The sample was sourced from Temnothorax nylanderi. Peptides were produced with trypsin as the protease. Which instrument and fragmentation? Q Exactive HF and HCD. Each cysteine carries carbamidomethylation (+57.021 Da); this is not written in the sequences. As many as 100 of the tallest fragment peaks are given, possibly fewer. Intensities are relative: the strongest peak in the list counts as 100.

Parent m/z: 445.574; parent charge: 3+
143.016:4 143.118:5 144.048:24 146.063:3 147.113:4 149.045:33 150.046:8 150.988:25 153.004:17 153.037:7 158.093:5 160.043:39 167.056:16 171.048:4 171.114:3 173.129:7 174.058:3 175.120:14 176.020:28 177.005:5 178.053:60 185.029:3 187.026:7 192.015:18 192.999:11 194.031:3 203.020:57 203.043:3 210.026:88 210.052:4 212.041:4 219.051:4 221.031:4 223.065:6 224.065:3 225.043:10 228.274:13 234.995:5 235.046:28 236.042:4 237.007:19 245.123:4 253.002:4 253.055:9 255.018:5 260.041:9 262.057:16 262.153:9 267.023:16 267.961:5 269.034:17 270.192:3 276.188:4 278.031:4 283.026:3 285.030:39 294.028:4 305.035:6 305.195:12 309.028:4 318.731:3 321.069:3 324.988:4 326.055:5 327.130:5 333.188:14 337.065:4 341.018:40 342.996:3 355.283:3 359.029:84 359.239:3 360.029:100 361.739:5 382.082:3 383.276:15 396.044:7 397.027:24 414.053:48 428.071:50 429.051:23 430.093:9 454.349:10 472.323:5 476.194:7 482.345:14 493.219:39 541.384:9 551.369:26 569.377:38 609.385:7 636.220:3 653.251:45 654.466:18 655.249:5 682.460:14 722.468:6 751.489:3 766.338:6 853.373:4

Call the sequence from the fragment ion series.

A precursor at m/z 445.574 with charge 3+ means a neutral mass of 1333.700 Da.

y-ion ladder, read starting at the C-terminus, from H2O plus a proton (19.018):
y1 175.120: +156.102 = R
y2 262.153: +87.033 = S
y3 333.188: +71.035 = A
y4 493.219: +160.031 = C(+57.02)
y5 653.251: +160.032 = C(+57.02)
y6 766.338: +113.087 = L/I
y7 853.373: +87.035 = S
Spacing between the final y ion and MH+: 481.33 = an unresolved gap

b series, N-terminal residue first, counted from a proton (1.007):
b2 270.192: +269.185 = maybe L/I + R; order not shown
b3 383.276: +113.084 = L/I
b4 482.345: +99.069 = V
b5 569.377: +87.032 = S
b6 682.460: +113.083 = L/I

Putting the steps together: [gap 269.185]LVSLCCASR. This is not a full sequence. Any L could be I.

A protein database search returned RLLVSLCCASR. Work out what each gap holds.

RL weighs 269.185, for the gap of 269.185.
Peptide mass: 1333.696 Da (calculated).

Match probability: 99%
Peak annotations: 175.120 [y1]; 262.153 [y2]; 333.188 [y3]; 493.219 [y4]; 653.251 [y5]; 327.130 [y5^2+]; 766.338 [y6]; 853.373 [y7]; 270.192 [b2]; 383.276 [b3]; 482.345 [b4]; 569.377 [b5]; 682.460 [b6]; 158.093 [y1-NH3]; 245.123 [y2-NH3]; 476.194 [y4-NH3]; 636.220 [y5-NH3]; 551.369 [b5-H2O]; 276.188 [b5-H2O^2+]; 355.283 [a3]; 454.349 [a4]; 541.384 [a5]; 654.466 [a6]